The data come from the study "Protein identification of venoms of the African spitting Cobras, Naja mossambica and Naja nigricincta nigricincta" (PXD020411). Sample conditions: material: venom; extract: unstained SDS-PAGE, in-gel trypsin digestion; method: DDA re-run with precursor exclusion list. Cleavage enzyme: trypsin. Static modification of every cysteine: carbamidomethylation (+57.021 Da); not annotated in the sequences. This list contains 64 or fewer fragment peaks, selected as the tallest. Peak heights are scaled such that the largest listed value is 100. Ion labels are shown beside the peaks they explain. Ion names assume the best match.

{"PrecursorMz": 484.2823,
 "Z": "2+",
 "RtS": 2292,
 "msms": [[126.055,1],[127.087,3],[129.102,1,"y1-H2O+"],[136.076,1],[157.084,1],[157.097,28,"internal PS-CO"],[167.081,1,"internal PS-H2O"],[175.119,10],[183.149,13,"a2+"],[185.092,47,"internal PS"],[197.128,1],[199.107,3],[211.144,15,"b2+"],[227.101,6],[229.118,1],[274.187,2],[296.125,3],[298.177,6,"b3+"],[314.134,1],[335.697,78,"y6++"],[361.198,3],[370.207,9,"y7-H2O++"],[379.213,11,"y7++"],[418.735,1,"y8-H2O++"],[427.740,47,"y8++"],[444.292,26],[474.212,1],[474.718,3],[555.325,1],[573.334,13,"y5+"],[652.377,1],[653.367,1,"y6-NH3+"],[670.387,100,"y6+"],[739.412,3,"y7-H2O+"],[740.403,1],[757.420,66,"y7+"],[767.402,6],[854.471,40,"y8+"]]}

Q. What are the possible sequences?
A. LPSPGQQLK
Assignment confidence: 99%